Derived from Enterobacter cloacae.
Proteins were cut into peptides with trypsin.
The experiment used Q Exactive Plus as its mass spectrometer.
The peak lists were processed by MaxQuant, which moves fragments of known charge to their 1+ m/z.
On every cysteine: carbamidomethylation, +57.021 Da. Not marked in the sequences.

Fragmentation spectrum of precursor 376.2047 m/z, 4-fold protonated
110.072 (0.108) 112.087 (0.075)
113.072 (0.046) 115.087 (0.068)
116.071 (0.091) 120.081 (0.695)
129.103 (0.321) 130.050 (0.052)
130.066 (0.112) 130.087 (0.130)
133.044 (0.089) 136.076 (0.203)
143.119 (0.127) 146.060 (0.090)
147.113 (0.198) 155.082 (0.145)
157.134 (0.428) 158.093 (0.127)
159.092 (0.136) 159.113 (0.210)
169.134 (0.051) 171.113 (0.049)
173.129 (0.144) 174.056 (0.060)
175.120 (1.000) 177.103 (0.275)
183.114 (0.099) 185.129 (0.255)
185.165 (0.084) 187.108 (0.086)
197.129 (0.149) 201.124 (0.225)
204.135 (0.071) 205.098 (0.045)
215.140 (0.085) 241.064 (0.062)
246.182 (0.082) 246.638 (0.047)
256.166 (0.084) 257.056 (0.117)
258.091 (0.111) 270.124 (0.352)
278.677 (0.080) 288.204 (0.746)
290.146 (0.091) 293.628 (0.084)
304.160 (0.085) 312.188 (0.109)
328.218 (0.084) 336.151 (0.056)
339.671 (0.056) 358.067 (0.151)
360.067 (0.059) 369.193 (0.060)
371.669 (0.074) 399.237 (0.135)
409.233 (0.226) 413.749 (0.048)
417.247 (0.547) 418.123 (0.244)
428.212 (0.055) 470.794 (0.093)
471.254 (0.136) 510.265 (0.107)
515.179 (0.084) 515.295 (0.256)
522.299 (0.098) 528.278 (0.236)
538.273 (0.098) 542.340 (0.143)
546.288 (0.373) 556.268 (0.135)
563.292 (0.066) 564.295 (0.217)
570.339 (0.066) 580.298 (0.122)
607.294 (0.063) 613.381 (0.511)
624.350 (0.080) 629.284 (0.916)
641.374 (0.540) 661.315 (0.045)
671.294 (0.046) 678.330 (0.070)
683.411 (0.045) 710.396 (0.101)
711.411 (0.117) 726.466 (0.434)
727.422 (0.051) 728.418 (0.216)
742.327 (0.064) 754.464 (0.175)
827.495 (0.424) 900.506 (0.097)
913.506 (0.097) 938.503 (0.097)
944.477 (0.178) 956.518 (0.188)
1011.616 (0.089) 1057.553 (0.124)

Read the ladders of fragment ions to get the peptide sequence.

For precursor m/z 376.2047 and charge 4+: neutral mass 1500.790 Da.

y ions in order from the C-terminus, measured from water plus a proton (19.018):
y1 175.120: +156.102 = R
y2 288.204: +113.084 = L/I
y3 417.247: +129.043 = E
y4 546.288: +129.041 = E
y5 661.315: +115.027 = D
From the end of the y ladder to the whole peptide (MH+): 840.48 = an open gap

b ladder from the N-terminus, baseline proton = 1.007:
b(n) 570.339: +569.332 = an open gap
b(n) 641.374: +71.035 = A
b(n) 754.464: +113.090 = L/I
b(n) 956.518: +202.054 = a gap that fits D + S (order open)

b 754.464 plus y 661.315 differs from the neutral mass plus two protons by 87.03 = S

Reading, N- to C-terminus: <569.332>ALSDEELR (unresolved stretches are given as masses). L is written for L/I.

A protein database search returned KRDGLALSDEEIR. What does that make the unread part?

- KRDGL: calculated 569.329, observed 569.332
Calculated mass 1500.790 Da; observed 1500.790 Da.

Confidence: secure
Fragment assignments:
175.120 → y1
288.204 → y2
417.247 → y3
546.288 → y4
661.315 → y5
570.339 → b5
641.374 → b6
754.464 → b7
956.518 → b9
158.093 → y1-NH3
399.237 → y3-H2O
528.278 → y4-H2O
624.350 → b6-NH3
312.188 → b6-H2O++
938.503 → b9-H2O
542.340 → a5
613.381 → a6
726.466 → a7
112.087 → Imm-R-NH3